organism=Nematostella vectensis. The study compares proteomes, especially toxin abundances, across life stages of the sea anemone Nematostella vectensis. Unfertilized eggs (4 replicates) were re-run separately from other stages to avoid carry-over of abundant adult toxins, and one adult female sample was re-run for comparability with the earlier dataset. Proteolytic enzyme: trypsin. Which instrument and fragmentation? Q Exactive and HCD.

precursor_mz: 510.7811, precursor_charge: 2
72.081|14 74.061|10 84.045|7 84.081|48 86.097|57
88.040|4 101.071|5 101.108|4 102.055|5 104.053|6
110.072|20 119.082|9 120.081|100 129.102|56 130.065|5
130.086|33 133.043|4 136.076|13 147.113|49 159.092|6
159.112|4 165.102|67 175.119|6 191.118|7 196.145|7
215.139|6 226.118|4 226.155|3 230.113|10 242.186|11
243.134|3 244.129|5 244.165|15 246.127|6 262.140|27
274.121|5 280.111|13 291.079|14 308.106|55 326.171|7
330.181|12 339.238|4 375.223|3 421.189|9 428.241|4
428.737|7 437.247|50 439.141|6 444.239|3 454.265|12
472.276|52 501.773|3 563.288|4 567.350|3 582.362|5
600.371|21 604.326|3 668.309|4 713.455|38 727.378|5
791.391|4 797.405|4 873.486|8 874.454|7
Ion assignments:
  147.11 y1
  262.14 y2
  375.22 y3
  472.28 y4
  600.37 y5
  713.46 y6
  873.49 y7
  437.25 y7++
  308.11 b2
  421.19 b3
  874.45 b7
  129.10 y1-H2O
  130.09 y1-NH3
  244.13 y2-H2O
  454.27 y4-H2O
  582.36 y5-H2O
  428.24 y7-H2O++
  428.74 y7-NH3++
  280.11 a2
  501.77 precursor-H2O++
  226.16 internal KP
  242.19 internal IK
  246.13 internal C(+57.02)I-CO
  274.12 internal C(+57.02)I
  326.17 internal PID
  339.24 internal IKP
  84.08 immonium K-NH3
  86.10 immonium L/I
  88.04 immonium D
  101.11 immonium K
  120.08 immonium F
  133.04 immonium C(cam)
Assignment: FC(+57.02)IKPIDK 99%
Modified residues: carbamidomethylation on C2; Theoretical neutral mass: 1019.5474 Da; Explained intensity: 71%; Backbone bonds with an ion: 7 of 7; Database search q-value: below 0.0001; Source protein: FERM domain-containing protein (NEMVEDRAFT_v1g247943, A7SXF9); Precursor neutral mass: 1019.548 Da